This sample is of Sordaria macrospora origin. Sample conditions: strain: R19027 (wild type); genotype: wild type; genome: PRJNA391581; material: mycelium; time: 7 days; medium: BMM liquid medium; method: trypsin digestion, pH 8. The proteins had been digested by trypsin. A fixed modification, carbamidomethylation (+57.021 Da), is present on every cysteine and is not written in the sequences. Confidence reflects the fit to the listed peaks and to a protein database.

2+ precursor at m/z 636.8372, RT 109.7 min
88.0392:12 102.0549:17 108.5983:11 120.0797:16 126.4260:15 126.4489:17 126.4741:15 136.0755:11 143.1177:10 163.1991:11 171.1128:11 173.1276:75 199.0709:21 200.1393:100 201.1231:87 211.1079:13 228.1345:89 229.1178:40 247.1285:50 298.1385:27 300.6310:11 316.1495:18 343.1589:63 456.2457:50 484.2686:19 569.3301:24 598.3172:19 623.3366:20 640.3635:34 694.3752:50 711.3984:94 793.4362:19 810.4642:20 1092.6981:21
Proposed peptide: NLDLLAAVESLD 0.99
Molecular formula: C55H93N13O21
Mass error: -0.8 ppm
Bonds covered: 8 of 11
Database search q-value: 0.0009
Measured neutral mass: 1271.660 Da
Residues whose order the peaks leave open: N1-L2, E9-S10, L11-D12
Fragment ions:
88.0392 12 immonium D
102.0549 17 immonium E
108.5983 11 unassigned
120.0797 16 unassigned
126.4260 15 unassigned
126.4489 17 unassigned
126.4741 15 unassigned
136.0755 11 unassigned
143.1177 10 AV-CO internal
163.1991 11 unassigned
171.1128 11 AV internal
173.1276 75 SL-CO internal
199.0709 21 unassigned
200.1393 100 a2
201.1231 87 SL internal
211.1079 13 b2-NH3
228.1345 89 b2
229.1178 40 y2-H2O
247.1285 50 y2
298.1385 27 unassigned
300.6310 11 unassigned
316.1495 18 y3-H2O
343.1589 63 b3
456.2457 50 b4
484.2686 19 unassigned
569.3301 24 b5
598.3172 19 unassigned
623.3366 20 b6-NH3
640.3635 34 b6
694.3752 50 b7-NH3
711.3984 94 b7
793.4362 19 b8-NH3
810.4642 20 b8
1092.6981 21 unassigned